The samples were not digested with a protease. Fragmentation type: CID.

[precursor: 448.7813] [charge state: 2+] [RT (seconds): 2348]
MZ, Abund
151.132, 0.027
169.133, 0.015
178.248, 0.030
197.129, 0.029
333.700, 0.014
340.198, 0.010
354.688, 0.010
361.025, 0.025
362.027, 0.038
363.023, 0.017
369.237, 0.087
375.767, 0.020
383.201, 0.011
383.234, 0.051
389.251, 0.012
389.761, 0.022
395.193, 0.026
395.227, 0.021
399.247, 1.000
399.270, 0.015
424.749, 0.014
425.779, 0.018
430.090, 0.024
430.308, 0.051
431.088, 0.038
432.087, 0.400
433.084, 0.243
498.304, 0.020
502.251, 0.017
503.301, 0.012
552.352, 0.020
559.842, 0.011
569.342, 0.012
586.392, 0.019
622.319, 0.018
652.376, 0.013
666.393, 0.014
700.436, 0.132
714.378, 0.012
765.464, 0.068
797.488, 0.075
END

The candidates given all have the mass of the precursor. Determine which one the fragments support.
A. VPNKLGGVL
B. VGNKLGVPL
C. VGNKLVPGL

A, namely VPNKLGGVL. Matched ions (b and y): 10 for A, 5 for B and 4 for C.

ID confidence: 99%
Peak assignments:
169.133  a2
197.129  b2
333.700  b7^2
340.198  PNK internal
383.234  b8^2
399.247  y8^2
552.352  b5
586.392  y6
666.393  b7
700.436  y7
765.464  b8
797.488  y8